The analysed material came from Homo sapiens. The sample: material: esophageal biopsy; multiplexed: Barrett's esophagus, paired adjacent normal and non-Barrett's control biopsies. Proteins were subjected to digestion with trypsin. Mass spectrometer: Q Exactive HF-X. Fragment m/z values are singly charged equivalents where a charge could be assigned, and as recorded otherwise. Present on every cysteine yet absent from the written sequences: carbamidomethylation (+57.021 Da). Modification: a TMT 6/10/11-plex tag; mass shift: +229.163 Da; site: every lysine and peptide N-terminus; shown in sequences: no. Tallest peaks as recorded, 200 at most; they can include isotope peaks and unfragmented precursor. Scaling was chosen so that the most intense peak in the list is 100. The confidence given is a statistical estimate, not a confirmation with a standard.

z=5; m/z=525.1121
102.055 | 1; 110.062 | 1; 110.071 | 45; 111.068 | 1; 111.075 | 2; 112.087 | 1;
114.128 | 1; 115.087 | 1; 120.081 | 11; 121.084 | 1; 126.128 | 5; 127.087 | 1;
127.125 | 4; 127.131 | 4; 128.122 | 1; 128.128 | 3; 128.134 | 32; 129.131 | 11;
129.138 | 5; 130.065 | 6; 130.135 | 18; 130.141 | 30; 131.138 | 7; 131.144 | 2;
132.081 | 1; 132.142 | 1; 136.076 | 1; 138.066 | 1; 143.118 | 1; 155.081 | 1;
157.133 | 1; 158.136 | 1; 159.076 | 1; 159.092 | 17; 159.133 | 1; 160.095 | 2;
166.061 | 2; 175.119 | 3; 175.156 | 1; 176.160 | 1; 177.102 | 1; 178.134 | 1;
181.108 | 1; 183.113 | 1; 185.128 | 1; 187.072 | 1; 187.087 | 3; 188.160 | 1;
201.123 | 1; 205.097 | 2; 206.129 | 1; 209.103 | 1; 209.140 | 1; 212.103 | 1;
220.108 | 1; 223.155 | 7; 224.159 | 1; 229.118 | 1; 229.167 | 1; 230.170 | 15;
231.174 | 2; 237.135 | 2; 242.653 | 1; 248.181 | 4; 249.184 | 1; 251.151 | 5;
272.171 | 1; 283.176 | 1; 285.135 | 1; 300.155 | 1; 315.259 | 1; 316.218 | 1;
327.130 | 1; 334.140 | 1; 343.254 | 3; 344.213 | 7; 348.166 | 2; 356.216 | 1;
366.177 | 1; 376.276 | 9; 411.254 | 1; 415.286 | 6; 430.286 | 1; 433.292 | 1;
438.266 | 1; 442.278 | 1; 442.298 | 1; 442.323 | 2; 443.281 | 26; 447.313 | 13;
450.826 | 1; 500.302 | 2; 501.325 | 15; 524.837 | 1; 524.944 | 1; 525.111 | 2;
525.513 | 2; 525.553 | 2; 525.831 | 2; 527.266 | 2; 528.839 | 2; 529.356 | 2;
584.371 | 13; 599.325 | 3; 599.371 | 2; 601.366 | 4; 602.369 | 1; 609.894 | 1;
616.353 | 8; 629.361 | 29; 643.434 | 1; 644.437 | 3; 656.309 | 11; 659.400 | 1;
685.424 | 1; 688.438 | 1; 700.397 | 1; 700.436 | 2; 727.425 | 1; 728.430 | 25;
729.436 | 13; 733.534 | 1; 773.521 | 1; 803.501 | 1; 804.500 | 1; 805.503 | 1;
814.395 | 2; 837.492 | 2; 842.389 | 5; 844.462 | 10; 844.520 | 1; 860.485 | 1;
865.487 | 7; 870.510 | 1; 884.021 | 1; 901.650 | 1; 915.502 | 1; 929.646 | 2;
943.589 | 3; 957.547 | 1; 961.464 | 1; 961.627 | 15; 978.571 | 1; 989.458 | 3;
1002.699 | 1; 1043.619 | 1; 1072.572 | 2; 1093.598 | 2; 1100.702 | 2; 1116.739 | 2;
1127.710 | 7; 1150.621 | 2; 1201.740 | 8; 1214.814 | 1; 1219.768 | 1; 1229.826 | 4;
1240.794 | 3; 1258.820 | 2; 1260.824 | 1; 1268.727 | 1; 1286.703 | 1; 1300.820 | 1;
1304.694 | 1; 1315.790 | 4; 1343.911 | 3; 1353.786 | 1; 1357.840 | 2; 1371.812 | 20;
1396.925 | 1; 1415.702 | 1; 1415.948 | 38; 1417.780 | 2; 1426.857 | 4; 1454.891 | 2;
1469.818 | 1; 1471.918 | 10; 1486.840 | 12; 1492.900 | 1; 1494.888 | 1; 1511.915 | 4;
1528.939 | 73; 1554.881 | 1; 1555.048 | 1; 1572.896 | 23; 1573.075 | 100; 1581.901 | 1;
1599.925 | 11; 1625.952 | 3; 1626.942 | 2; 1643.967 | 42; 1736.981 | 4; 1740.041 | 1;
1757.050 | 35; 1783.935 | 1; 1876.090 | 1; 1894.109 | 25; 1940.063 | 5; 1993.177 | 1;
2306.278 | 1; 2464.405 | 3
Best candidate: NVWVHLDGPGVTRPMKK
Match probability: 0.99
Close rivals: none
PTMs: only the fixed ones
Share of listed intensity explained: 57%
Bonds covered: 13 of 16
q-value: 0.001
Species: Homo sapiens
Order not shown by the fragments: P9-G10, T12-R13, P14-M15
Assigned peaks: immonium H (110.071); immonium H 13C (111.075); immonium R-NH3 (112.087); reporter (126.128); int GP-CO (127.087); reporter (127.125); reporter (127.131); reporter (128.122); reporter (128.128); reporter (128.134); reporter (129.131); reporter (129.138); reporter (130.135); reporter (130.141); reporter (131.138); reporter (131.144); reporter 13C (132.142); int GP (155.081); immonium W (159.092); immonium W 13C (160.095); int VT-H2O (183.113); int VT (201.123); int VH-CO (209.140); int GPG (212.103); int HL-CO (223.155); int HL-CO 13C (224.159); int LD (229.118); intact tag (230.170); intact tag 13C (231.174); int VH (237.135); int HL (251.151); a(1) (316.218); int DGPG (327.130); b(1) (344.213); int HLD (366.177); y(1) (376.276); a(2) (415.286); b(2) (443.281); precursor^5 (525.111); a(3) (601.366); a(3) 13C (602.369); y(6)++ (609.894); b(3) (629.361); a(4) (700.436); b(4) (728.430); b(4) 13C (729.436); y(2) (733.534); a(5) (837.492); b(5) (865.487); y(12)-NH3++ (870.510); y(4) (961.627); b(6) (978.571); b(7) (1093.598); y(5)-NH3 (1100.702); b(8) (1150.621); y(6)-NH3 (1201.740); y(7)-NH3 (1300.820); b(10) (1304.694); y(8)-NH3 (1357.840); y(9)-NH3 (1454.891); y(9) (1471.918); y(10)-NH3 (1511.915); y(10) (1528.939); y(11)-H2O (1625.952); y(11)-H2O 13C (1626.942); y(11) (1643.967); y(12) (1757.050); y(13)-H2O (1876.090); y(13) (1894.109); y(14) (1993.177)